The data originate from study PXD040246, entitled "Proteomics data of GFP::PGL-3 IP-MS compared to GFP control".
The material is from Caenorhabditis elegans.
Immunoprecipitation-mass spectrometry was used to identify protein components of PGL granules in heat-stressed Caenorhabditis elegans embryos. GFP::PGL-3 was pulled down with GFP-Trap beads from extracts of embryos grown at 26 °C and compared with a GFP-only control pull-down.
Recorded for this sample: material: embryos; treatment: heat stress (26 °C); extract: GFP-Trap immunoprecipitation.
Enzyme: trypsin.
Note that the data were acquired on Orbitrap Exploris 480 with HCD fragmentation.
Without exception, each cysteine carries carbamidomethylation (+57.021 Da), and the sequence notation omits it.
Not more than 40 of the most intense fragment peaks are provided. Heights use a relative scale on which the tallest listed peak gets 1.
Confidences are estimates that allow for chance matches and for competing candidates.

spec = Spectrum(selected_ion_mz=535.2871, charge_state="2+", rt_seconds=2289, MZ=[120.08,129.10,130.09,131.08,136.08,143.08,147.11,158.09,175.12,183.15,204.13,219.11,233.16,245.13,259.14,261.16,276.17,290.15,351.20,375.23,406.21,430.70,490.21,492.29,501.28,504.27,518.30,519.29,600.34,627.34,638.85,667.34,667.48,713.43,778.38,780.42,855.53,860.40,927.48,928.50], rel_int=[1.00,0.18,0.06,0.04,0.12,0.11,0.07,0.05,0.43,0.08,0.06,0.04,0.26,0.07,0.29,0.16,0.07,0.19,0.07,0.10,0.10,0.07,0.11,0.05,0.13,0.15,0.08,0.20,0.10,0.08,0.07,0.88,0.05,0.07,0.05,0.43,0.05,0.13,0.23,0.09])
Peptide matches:
1) KVFEYIDR | probable
Modifications: none | Precursor mass error: -0.7 ppm | Matched intensity: 51% | Backbone bonds with an ion: 5 of 7 | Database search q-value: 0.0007 | Species: Caenorhabditis elegans | Stretches of unproven order: K1-F3
What each peak is:
* 120.08 = F immonium
* 667.34 = b5
* 175.12 = y1
* 780.42 = b6
* 290.15 = y2
* 504.27 = b4
* 136.08 = Y immonium
* 375.23 = b3
* 158.09 = y1-NH3